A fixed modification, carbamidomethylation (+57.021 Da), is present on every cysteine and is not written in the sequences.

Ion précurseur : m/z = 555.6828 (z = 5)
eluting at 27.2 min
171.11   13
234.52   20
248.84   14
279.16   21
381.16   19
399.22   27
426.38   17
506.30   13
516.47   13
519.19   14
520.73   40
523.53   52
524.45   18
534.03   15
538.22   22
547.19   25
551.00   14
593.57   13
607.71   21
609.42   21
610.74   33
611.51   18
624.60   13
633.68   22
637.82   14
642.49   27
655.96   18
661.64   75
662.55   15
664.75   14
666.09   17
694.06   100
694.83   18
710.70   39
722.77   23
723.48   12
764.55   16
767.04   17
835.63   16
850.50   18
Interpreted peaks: 248.84: b5(2+), 381.16: b4-18, 399.22: b4, 519.19: b16(3+), 609.42: b6, 610.74: y11(2+), 642.49: y18(3+) or b20(3+), 661.64: y19(3+), 694.06: y20(3+), 710.70: y13(2+), 767.04: y14(2+), 835.63: y15(2+), 850.50: y7 or b9
Proposed sequence: HSSSPLSPGGPTHLAKPTATSSSERER
Match confidence: 90%
Alternatives: none
Formula: C115H188N38O42
Theoretical neutral mass: 2773.3743 Da
Error: +1.2 ppm
Explained intensity: 45%
Bonds covered: 9 of 26
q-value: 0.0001
Taxon: Mus musculus
Precursor neutral mass: 2773.378 Da

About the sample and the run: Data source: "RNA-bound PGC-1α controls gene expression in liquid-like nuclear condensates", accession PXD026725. This sample is of Mus musculus origin. The study asks how the C-terminal domain of the transcriptional coactivator PGC-1α binds RNA and assembles protein complexes in muscle cells. Recombinant His-tagged PGC-1α CTD was used to pull down interacting proteins from C2C12 myotube nuclear extracts, with or without RNase treatment, against no-bait controls; TMT proteomics was also performed. Peptides were produced with trypsin as the protease. The fragment scans are low resolution (about ±0.5 m/z).